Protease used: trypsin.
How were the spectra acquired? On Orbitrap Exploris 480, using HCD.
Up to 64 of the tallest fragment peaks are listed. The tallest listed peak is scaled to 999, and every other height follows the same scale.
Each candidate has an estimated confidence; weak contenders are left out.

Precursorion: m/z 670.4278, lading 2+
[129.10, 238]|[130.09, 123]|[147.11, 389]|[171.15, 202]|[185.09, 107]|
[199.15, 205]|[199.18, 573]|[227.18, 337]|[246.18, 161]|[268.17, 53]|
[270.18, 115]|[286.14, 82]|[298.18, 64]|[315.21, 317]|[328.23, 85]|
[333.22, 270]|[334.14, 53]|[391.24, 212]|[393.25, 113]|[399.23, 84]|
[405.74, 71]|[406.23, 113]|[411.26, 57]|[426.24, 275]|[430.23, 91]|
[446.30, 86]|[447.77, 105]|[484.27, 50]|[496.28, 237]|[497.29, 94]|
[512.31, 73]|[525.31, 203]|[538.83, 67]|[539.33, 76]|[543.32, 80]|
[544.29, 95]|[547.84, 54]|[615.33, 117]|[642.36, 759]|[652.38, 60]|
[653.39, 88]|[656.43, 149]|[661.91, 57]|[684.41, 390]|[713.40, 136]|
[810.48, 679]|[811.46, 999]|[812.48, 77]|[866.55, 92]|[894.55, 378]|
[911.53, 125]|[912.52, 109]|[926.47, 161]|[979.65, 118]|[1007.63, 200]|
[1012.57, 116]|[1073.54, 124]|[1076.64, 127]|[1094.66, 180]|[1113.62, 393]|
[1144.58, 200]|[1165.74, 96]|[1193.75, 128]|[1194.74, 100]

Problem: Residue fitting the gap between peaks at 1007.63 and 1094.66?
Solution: The interval measures 87.03 and matches serine (S), residue mass 87.03.

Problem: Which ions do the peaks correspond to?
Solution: 147.11 = y1, 246.18 = y2, 333.22 = y3, 446.30 = y4, 656.43 = y6, 199.15 = b2, 684.41 = b6, 391.24 = b7++, 894.55 = b8, 447.77 = b8++, 1007.63 = b9, 1094.66 = b10, 547.84 = b10++, 1193.75 = b11, 129.10 = y1-H2O, 130.09 = y1-NH3, 315.21 = y3-H2O, 1076.64 = b10-H2O, 538.83 = b10-H2O++, 539.33 = b10-NH3++, 171.15 = a2, 866.55 = a8, 1165.74 = a11, 661.91 = precursor-NH3++, 411.26 = internal PIIS

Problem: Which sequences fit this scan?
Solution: VVRDTIPIISVK
Estimated probability: 90%
Probably co-isolated: IITTTPGIIDPAK/2 at m/z 670.40, with 227.18 = b2, 328.23 = b3, 430.23 = y4, 543.32 = y5, 810.48 = y8, 911.53 = y9, 1012.57 = y10, 1113.62 = y11